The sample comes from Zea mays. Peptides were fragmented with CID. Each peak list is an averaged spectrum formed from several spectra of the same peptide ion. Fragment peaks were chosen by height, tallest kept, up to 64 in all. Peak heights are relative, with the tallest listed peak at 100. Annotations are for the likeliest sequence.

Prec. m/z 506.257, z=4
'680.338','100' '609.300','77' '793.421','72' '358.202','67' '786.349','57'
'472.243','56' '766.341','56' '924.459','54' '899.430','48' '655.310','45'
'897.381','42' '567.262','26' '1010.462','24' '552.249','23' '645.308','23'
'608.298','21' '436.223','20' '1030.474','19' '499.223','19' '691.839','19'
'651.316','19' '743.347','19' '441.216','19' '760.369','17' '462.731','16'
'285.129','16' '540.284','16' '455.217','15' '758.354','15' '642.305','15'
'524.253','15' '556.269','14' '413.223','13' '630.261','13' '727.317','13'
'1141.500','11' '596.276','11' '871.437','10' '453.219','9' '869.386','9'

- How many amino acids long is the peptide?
  The peptide has 19 residues.

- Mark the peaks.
  285.129 is FH internal, 358.202 is y4, 436.223 is LAHN internal, 441.216 is GVFH internal, 453.219 is MLAH internal, 455.217 is y5-17, 462.731 is y9^2, 472.243 is y5, 499.223 is FHVD internal, 556.269 is y15^3, 608.298 is y17^3, 609.300 is y6, 642.305 is y12^2, 680.338 is y7, 691.839 is y13^2, 760.369 is y14^2, 793.421 is y8, 924.459 is y9

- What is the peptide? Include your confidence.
  AQGVFHVDMIMLAHNPGGK
ID confidence: high

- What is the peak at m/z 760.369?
  m/z 760.369 is identified as y14^2, representing the last 14 residues (HVDMIMLAHNPGGK), charge 2+.

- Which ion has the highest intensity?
  At m/z 680.338: y7, corresponding to the last 7 residues (AHNPGGK), charge 1+.

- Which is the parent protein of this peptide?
  Caffeic acid 3-O-methyltransferase (COMT, Q06509), residues 311 to 329.

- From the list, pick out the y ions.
  y4, y5, y6, y7, y8, y9, y12, y13, y14, y15 and y17.